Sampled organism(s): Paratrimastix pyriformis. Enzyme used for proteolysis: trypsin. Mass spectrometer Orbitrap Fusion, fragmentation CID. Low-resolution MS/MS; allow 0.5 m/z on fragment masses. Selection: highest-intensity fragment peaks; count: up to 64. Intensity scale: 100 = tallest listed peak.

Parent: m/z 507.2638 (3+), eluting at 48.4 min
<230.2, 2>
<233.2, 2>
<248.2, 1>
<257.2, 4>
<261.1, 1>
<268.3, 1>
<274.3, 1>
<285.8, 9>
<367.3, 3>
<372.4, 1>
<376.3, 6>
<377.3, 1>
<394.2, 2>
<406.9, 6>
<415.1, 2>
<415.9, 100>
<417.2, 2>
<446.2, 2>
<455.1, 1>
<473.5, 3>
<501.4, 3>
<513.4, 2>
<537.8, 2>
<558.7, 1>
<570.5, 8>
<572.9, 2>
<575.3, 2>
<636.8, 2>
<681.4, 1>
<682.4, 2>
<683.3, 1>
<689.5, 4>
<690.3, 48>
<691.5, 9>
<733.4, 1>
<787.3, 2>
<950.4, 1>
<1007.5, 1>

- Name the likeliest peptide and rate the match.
  [TMT6plex]-TDEDPYGHK[TMT6plex]
How sure: firm

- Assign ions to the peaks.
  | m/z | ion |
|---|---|
| 376.3 | y1 |
| 513.4 | y2 |
| 257.2 | y2^2 |
| 570.5 | y3 |
| 285.8 | y3^2 |
| 733.4 | y4 |
| 367.3 | y4^2 |
| 415.9 | y5^2 |
| 473.5 | y6^2 |
| 537.8 | y7^2 |
| 446.2 | b2 |
| 690.3 | b4 |
| 394.2 | b5^2 |
| 950.4 | b6 |
| 572.9 | b8^2 |
| 406.9 | y5-18^2 |
| 501.4 | prec-18^3 |
| 377.3 | y1 isotope |
| 691.5 | b4 isotope |

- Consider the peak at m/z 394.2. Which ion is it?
  The ion b5^2 accounts for m/z 394.2: the first 5 residues (TDEDP), charge 2+.